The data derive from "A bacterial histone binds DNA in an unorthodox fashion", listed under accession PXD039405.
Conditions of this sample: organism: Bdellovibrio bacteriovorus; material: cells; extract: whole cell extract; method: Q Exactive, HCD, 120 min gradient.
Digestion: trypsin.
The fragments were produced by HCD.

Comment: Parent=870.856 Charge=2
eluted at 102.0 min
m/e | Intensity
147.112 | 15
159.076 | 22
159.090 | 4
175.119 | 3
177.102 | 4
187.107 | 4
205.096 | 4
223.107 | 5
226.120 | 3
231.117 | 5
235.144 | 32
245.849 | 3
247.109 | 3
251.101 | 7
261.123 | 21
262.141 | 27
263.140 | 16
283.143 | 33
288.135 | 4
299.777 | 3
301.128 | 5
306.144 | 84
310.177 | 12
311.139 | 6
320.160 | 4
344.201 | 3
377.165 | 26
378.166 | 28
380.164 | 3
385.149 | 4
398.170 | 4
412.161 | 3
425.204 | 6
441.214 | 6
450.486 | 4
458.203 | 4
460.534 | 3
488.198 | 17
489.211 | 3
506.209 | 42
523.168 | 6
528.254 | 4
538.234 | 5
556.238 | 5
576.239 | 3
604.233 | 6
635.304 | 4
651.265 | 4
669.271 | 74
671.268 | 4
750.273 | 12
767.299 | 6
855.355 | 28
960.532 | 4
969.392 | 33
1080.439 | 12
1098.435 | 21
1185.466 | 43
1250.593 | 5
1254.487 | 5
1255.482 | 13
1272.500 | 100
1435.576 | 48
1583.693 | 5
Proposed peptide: TGFYSSENWYEDDK (very strong)
Molecular formula: C78H101N17O29; Theoretical neutral mass: 1739.6951 Da; Intensity explained: 69%; Cleavages seen: 12 of 13; Species: Bdellovibrio bacteriovorus; Neutral mass: 1739.697 Da; Order not shown by the fragments: T1-G2
Peak identities:
y10	1272.500
b3	306.144
y5	669.271
y9	1185.466
y4	506.209
y7	969.392
int(FY-CO)	283.143
y6	855.355
y2	262.141
y3	377.165
b2	159.076
y8	1098.435
y4-H2O	488.198
y1	147.112
y10-NH3	1255.482
int(YS)	251.101
int(FY)	311.139
int(YEDD)	523.168
int(NW)	301.128
int(YS-CO)	223.107
b5	556.238
y10-H2O	1254.487
b5-H2O	538.234
imm(W)	159.090
int(GF-CO)	177.102
y5-H2O	651.265
int(GF)	205.096
int(FYS)	398.170
b3-H2O	288.135